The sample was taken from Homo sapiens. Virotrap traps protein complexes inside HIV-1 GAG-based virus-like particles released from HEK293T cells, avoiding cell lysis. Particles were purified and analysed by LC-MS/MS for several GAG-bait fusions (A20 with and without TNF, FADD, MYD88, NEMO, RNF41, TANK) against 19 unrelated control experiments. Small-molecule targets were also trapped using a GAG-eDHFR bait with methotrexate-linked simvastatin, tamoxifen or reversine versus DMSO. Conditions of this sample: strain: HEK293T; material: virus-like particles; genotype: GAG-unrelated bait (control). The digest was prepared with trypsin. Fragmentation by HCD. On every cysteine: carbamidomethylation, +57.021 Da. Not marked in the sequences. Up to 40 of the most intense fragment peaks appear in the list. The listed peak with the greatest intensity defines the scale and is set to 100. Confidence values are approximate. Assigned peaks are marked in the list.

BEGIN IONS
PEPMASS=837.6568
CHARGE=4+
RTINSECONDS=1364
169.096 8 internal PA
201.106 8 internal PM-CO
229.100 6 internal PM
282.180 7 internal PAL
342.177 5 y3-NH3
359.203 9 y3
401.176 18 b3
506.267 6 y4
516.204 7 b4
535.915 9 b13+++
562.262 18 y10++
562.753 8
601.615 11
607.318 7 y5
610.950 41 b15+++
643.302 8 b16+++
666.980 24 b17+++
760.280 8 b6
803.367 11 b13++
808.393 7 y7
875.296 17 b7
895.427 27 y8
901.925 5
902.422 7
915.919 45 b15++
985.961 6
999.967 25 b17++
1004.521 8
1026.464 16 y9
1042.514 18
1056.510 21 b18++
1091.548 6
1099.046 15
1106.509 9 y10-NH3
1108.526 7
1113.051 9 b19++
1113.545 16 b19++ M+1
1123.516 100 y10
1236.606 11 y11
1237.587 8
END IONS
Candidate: REN[+0.9840]DEDDVHQRPLPQPALLPMSSNTFPSR, confident
Mods: deamidation on N3
Error: -0.6 ppm
Share of listed intensity explained: 84%
Bond coverage: 16 of 28
Precursor neutral mass: 3346.598 Da
Residues whose order the peaks leave open: R1-N3, E5-D6, V8-L13, P14-Q15, S23-N24, P27-R29